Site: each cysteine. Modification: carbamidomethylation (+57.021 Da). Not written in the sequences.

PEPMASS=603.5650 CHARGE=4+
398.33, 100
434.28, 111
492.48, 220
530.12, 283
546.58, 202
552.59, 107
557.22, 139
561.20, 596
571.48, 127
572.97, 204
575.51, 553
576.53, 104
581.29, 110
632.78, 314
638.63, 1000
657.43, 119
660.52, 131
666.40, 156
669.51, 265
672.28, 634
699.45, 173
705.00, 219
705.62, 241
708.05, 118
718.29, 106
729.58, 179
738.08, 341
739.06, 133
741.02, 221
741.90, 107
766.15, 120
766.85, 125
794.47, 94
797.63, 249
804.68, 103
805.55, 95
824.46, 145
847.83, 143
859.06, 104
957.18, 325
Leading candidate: IGKVTPVELHDYVQNHFTSAR - 0.99
Modifications: none
Precursor error: -3.5 ppm
Matched intensity: 42%
Cleavages seen: 9 of 20
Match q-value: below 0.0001
Observed mass: 2410.231 Da
Residues whose order the peaks leave open: I1-V4, P6-V7, D11-N15, T18-R21
Matched peaks:
398.33 b4
434.28 y4
492.48 y12^3+
581.29 y5
638.63 y16^3+
669.51 y11^2+
672.28 y17^3+
718.29 y6
738.08 y12^2+
794.47 y13^2+
824.46 b8
847.83 b15^2+
859.06 y14^2+
957.18 y16^2+

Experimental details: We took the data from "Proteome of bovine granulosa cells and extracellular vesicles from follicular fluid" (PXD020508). Material from Bos taurus was analysed. Recorded for this sample: material: granulosa cells; setting: small antral follicles 3-6 mm; extract: SDS-PAGE 10 bands, in-gel trypsin digest. Digestion enzyme: trypsin. Acquisition instrument: LTQ Orbitrap Velos. Fragment m/z values are accurate only to about 0.5.